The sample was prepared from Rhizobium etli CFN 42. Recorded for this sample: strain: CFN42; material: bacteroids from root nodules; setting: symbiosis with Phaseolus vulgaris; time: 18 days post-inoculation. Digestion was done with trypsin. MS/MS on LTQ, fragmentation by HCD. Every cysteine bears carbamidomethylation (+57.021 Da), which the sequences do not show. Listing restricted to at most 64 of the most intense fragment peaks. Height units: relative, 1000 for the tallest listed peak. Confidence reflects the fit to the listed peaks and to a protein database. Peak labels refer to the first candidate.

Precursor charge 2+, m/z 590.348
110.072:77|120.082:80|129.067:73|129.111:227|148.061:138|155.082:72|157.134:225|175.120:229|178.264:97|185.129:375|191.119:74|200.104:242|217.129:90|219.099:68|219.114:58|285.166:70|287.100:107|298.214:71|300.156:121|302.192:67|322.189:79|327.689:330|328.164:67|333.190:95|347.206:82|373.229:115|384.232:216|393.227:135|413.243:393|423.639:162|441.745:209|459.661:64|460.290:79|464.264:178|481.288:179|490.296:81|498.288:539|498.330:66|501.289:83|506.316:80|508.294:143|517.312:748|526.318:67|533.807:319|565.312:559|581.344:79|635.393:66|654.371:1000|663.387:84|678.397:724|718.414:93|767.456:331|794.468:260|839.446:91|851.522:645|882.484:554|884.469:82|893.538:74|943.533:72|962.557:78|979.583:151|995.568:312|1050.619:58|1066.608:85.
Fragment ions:
m/z 654.371: y6
m/z 517.312: y5
m/z 882.484: y8
m/z 498.288: y9²⁺
m/z 413.243: b4
m/z 185.129: b2
m/z 767.456: y7
m/z 327.689: y6²⁺
m/z 533.807: y10²⁺
m/z 995.568: y9
m/z 175.120: y1
m/z 157.134: a2
m/z 384.232: y7²⁺
m/z 441.745: y8²⁺
m/z 300.156: internal-ALD
m/z 1066.608: y10
m/z 663.387: b6
m/z 347.206: y3
m/z 460.290: y4
m/z 581.344: p-H2O²⁺
m/z 110.072: immonium H
m/z 298.214: b3
m/z 635.393: a6
Matches:
- LALDIHGLTAR, 0.99
Monoisotopic mass: 1178.6772 Da
Intensity explained: 52%
Cleavages seen: 9 of 10
Protein match: Glycine--tRNA ligase beta subunit (glyS, Q2KBT5)
Location: 52-62
Residues whose order the peaks leave open: T9-A10